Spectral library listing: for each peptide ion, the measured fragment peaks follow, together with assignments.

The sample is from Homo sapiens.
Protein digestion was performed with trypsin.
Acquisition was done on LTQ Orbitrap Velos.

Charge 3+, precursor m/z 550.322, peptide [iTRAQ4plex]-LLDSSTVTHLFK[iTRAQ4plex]
mass=438.2840, height=100 y2
mass=110.0712, height=67 Imm-H
mass=291.2153, height=66 y1
mass=743.4058, height=31 b6-18
mass=221.0846, height=31
mass=149.0234, height=29
mass=239.0962, height=28
mass=279.1594, height=28
mass=486.3055, height=27 b3
mass=688.4283, height=24 y4
mass=145.1081, height=21 tag ion
mass=344.7176, height=19 y4^2
mass=120.0808, height=18 Imm-F
mass=789.4744, height=16 y5
mass=225.0433, height=15
mass=725.3969, height=15
mass=761.4169, height=14 b6
mass=642.3597, height=14 b5-18
mass=183.1494, height=13
mass=573.3369, height=12 b4
mass=299.0621, height=12
mass=943.5208, height=11 b8-18
mass=163.1190, height=11
mass=842.4771, height=11 b7-18
mass=149.0452, height=10
mass=251.1504, height=10 int HL
mass=258.1944, height=10 b1
mass=295.1036, height=10
mass=660.3676, height=9 b5
mass=592.3219, height=9
mass=167.0339, height=9
mass=369.1224, height=8
mass=223.1554, height=7 int HL-28
mass=405.2576, height=7
mass=395.2409, height=6 y5^2
mass=481.2704, height=6
mass=352.1983, height=6 int THL
mass=388.2691, height=6
mass=372.2068, height=6
mass=406.2408, height=5
mass=363.2012, height=5
mass=228.1821, height=5
mass=371.2791, height=5 b2
mass=860.4882, height=5 b7
mass=752.9350, height=5
mass=281.0515, height=5
mass=404.3015, height=5
mass=696.3884, height=4 y11^2
mass=199.1815, height=4
mass=534.3024, height=4
mass=421.7426, height=4
mass=175.1192, height=4
mass=133.0860, height=4
mass=540.7945, height=4 b9-18^2
mass=230.1992, height=4 a1
mass=961.5333, height=4 b8
mass=582.3286, height=4 y9^2
mass=195.0879, height=4
mass=167.0560, height=4
mass=201.1248, height=4 int TV
mass=301.1990, height=4
mass=211.1193, height=4
mass=624.3474, height=3
mass=717.3910, height=3
Certainty: 0.99

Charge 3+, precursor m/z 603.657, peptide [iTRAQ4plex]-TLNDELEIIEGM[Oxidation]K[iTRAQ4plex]
mass=717.3536, height=100 b5
mass=959.4823, height=79 b7
mass=495.2723, height=63 y3
mass=588.3114, height=62 b4
mass=431.2739, height=61 y3-64
mass=560.3163, height=55 a4
mass=624.3156, height=52 y4
mass=291.2157, height=51 y1
mass=830.4392, height=48 b6
mass=429.0884, height=41
mass=673.4015, height=38 y5-64
mass=737.3991, height=27 y5
mass=542.3071, height=25
mass=243.1342, height=20 int EL
mass=102.0548, height=16 Imm-E
mass=215.1394, height=16 int EL-28
mass=145.1074, height=15
mass=120.0807, height=13
mass=110.0709, height=12
mass=271.6568, height=12
mass=163.1183, height=12
mass=199.1812, height=12 int II-28
mass=786.4828, height=11 y6-64
mass=606.3041, height=11 y4-18
mass=136.0758, height=11
mass=570.3651, height=11
mass=274.1865, height=10 y1-17
mass=374.2515, height=9 y2-64
mass=473.2846, height=9 b3
mass=175.1194, height=9
mass=133.0858, height=9
mass=1072.5626, height=8 b8
mass=438.2508, height=8 y2
mass=850.4911, height=7 y6
mass=961.4990, height=7
mass=388.2648, height=7
mass=227.1764, height=6 int II
mass=197.1292, height=6
mass=246.1561, height=6 b1
mass=404.2995, height=6
mass=359.2445, height=5 b2
mass=995.6249, height=5
mass=811.5058, height=5
mass=802.4498, height=5
mass=715.3527, height=5
mass=689.3625, height=5 a5
mass=493.2638, height=4
mass=219.6318, height=4 y2^2
mass=571.2854, height=4 b4-17
mass=429.2668, height=4
mass=558.3170, height=4
mass=957.4893, height=4
mass=586.3117, height=4
mass=329.2308, height=4
mass=303.6566, height=4 y4-18^2
mass=301.2022, height=4
mass=735.4146, height=4
mass=712.4383, height=3
mass=480.2434, height=3
mass=700.3272, height=3 b5-17
mass=958.4681, height=3
mass=369.2021, height=3 y5^2
mass=444.5767, height=3
mass=571.3494, height=3
Certainty: 0.99

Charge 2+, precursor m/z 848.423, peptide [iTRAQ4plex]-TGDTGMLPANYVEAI
mass=707.3168, height=100 b6
mass=576.2762, height=79 b5
mass=136.0760, height=70 Imm-Y
mass=283.1408, height=69 int PAN
mass=820.4006, height=63 b7
mass=418.2072, height=60 b3
mass=679.3215, height=39 a6
mass=446.2044, height=22 int PANY
mass=132.1023, height=21 y1
mass=169.0976, height=20 int PA
mass=558.2658, height=16 b5-18
mass=229.1187, height=14 int VE
mass=250.1193, height=14 int NY-28
mass=235.1447, height=13 int YV-28
mass=500.2512, height=13
mass=792.4059, height=12 a7
mass=141.1025, height=10 int PA-28
mass=255.1460, height=10
mass=532.2482, height=9
mass=203.1395, height=9 y2
mass=278.1144, height=9 int NY
mass=519.2545, height=8 b4
mass=401.1826, height=8
mass=501.2467, height=8 b4-18
mass=631.3188, height=8
mass=201.1239, height=7 int VE-28
mass=238.1192, height=7
mass=173.0926, height=7 int EA-28
mass=689.3052, height=6 b6-18
mass=246.1574, height=6 b1
mass=155.0819, height=6
mass=633.3035, height=6
mass=263.1396, height=6 int YV
mass=183.0771, height=5 int EA-18
mass=157.1340, height=5
mass=377.1820, height=4 int NYV
mass=218.1620, height=4 a1
mass=802.3898, height=4 b7-18
mass=201.0877, height=4 int EA
mass=459.2308, height=4
mass=145.1080, height=3 tag ion
mass=233.0926, height=3
mass=300.1553, height=3 int VEA
mass=706.3231, height=3
mass=291.2159, height=3
mass=429.1747, height=3
mass=1102.5338, height=3 b10
mass=661.3136, height=3
mass=428.1941, height=3
mass=396.2250, height=3 int LPAN
mass=320.2054, height=3
mass=349.1514, height=3 int ANY
mass=240.1351, height=3
mass=346.2213, height=3
mass=119.0492, height=3
mass=403.1974, height=2
mass=475.2245, height=2
mass=410.7033, height=2
mass=304.1292, height=2
mass=988.4915, height=2 b9
mass=186.0878, height=2 int AN
mass=517.2797, height=2
mass=268.1661, height=2
mass=545.2732, height=2 int PANYV
Certainty: 0.99

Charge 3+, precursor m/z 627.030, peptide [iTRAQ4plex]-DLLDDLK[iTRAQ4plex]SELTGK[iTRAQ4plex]
mass=582.3661, height=100 y8^2
mass=291.2153, height=61 y1
mass=444.4678, height=50
mass=716.3557, height=42 b5
mass=867.9911, height=42
mass=260.1365, height=32 b1
mass=778.4438, height=31 y6
mass=444.5996, height=29
mass=639.8792, height=28 y9^2
mass=601.3310, height=27 b4
mass=449.2841, height=26 y3
mass=145.1073, height=25
mass=429.0889, height=25
mass=110.0711, height=24
mass=348.2370, height=23 y2
mass=373.2208, height=23 b2
mass=810.4770, height=20 y12^2
mass=755.4581, height=20
mass=461.3203, height=20
mass=753.9349, height=20 y11^2
mass=163.1184, height=19
mass=562.3688, height=18 y4
mass=551.3227, height=18 b7^2
mass=120.0808, height=17
mass=486.3041, height=17 b3
mass=659.3605, height=17 b9^2
mass=697.3942, height=17 y10^2
mass=525.8244, height=16 y7^2
mass=500.3215, height=16
mass=608.3918, height=15
mass=258.1942, height=14
mass=997.5820, height=13
mass=621.3618, height=11 precursor-18^3+i
mass=444.2616, height=11
mass=884.4964, height=11
mass=388.2677, height=10
mass=621.0265, height=9 precursor-18^3
mass=301.1984, height=9
mass=581.8652, height=9
mass=404.2986, height=8
mass=581.3603, height=8
mass=188.1507, height=8
mass=145.1165, height=8
mass=228.1828, height=8
mass=867.5015, height=7
mass=691.4133, height=7 y5
mass=647.3912, height=7
mass=230.1975, height=7
mass=444.2116, height=7
mass=715.9117, height=7
mass=136.0754, height=7
mass=600.4230, height=6
mass=458.3065, height=6 a3
mass=1110.6740, height=6
mass=175.1194, height=6
mass=645.3640, height=5
mass=866.9936, height=5
mass=525.3275, height=5
mass=501.8034, height=5
mass=501.3170, height=4 int DLK[iTRAQ4plex]
mass=345.2251, height=4 a2
mass=594.8397, height=4 b8^2
mass=390.2842, height=4
mass=445.7759, height=4
Certainty: 0.99